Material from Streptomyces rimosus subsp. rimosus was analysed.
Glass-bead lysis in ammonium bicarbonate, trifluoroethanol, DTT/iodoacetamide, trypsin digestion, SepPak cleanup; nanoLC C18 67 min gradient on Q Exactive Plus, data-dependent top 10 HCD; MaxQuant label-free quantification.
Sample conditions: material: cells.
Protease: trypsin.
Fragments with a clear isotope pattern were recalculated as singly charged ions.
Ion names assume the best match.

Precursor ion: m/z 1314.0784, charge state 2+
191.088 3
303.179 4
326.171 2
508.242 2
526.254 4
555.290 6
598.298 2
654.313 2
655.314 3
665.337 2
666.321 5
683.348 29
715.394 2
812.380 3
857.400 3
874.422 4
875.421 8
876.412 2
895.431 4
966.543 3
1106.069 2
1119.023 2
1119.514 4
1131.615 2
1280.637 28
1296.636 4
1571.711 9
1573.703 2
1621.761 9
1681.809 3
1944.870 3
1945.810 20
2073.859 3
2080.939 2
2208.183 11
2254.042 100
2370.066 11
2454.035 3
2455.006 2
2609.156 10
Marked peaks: 555.290 (y5); 683.348 (y6); 895.431 (y8); 1280.637 (y12); 1621.761 (y15); 2254.042 (y21); 665.337 (y6-H2O); 666.321 (y6-NH3)
Best match: (+42.01)-TDDPFTTGEPEDAASRPDQPPADR, probability 0.90
Modifications: acetylation on the N-terminus
Formula: C109H163N31O45
Intensity explained: 57%
Cleavages seen: 6 of 23
Protein's organism: Streptomyces rimosus